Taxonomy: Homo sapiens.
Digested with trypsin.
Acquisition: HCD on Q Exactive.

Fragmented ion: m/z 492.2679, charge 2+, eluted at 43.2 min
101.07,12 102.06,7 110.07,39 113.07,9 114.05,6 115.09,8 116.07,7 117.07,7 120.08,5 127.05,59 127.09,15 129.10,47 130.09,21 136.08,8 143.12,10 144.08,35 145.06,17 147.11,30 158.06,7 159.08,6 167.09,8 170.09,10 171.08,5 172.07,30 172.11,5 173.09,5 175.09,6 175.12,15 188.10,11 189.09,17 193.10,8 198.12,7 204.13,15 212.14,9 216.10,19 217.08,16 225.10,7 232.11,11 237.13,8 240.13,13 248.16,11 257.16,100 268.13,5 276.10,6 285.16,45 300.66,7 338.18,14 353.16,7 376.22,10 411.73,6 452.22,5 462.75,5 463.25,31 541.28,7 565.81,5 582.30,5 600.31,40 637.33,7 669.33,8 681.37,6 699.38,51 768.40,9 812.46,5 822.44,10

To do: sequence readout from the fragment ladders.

Taking the precursor at m/z 492.2679 with its charge of 2+, we get a neutral mass of 982.521 Da.

From the C-terminus, the y series, with water plus one proton (19.018) as its origin:
y1 147.11: +128.09 = K
y2 248.16: +101.05 = T
y? 376.22: +128.06 = a gap, perhaps Q, or A + G
y? 463.25: +87.03 = S
y? 600.31: +137.06 = H
y? 699.38: +99.07 = V
y? 812.46: +113.08 = L/I
Last y -> MH+ (whole peptide): 171.07 = N with the terminal +57.02

b ions read from the N-terminal end; the starting point is a proton (1.007):
b1 172.07: +171.06 = N with the terminal +57.02
b2 285.16: +113.09 = L/I

The steps fix [Carbamidomethyl]-NLVHS(128.06 Da)TK, where a mass stands for residues that they leave open. I and L are not distinguished.

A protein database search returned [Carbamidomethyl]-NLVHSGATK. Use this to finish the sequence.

GA weighs 128.059, for the gap of 128.06.
The whole peptide comes to 982.520 Da, against 982.521 measured.

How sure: very likely
Assignments: a2+ at 257.16, int(SG-H2O) at 127.05, y7+ at 699.38, y1-H2O+ at 129.10, b2+ at 285.16, y6+ at 600.31, imm. H at 110.07, a1+ at 144.08, y5+ at 463.25, b1+ at 172.07, y1+ at 147.11, y1-NH3+ at 130.09, int(SGA) at 216.10, int(SG) at 145.06, y2+ at 248.16, y4+ at 376.22, int(VH) at 237.13, int(HSGA) at 353.16, int(HS) at 225.10, int(SG-CO) at 117.07, y6++ at 300.66, y7-H2O+ at 681.37, int(AT) at 173.09, y8+ at 812.46, y6-H2O+ at 582.30, b2-NH3+ at 268.13